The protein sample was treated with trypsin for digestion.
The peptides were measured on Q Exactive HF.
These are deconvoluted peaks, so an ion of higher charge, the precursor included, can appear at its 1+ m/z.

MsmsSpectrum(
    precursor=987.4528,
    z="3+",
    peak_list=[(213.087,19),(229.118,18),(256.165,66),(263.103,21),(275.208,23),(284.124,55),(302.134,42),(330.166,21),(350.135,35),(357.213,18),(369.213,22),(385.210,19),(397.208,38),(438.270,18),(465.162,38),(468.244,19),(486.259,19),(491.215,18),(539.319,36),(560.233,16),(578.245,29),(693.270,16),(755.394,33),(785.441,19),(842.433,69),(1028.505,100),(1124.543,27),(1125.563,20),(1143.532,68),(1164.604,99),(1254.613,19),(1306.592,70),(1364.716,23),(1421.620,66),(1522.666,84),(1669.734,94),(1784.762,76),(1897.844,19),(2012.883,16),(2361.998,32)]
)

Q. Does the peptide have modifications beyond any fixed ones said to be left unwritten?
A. None to report.

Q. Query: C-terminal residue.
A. Residue: lysine (K).

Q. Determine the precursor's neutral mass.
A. Neutral mass: 2959.337 Da; formula: (m/z − 1.00728) × 3.

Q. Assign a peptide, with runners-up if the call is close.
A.
- ALAETLDSFDLDFTDYDWSSETYKK (99%)

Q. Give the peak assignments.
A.
* 229.118 = int(LD)
* 256.165 = b3
* 263.103 = int(FD)
* 275.208 = y2
* 284.124 = int(AET-H2O)
* 302.134 = int(AET)
* 330.166 = int(TLD)
* 350.135 = int(DSF)
* 357.213 = a4
* 385.210 = b4
* 438.270 = y3
* 465.162 = int(DSFD)
* 468.244 = b5-H2O
* 486.259 = b5
* 491.215 = int(FDLD)
* 539.319 = y4
* 755.394 = y6
* 842.433 = y7
* 1028.505 = y8
* 1143.532 = y9
* 1306.592 = y10
* 1421.620 = y11
* 1522.666 = y12
* 1669.734 = y13
* 1784.762 = y14
* 1897.844 = y15
* 2012.883 = y16
* 2361.998 = y19

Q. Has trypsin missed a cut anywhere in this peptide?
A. 1, located after K24.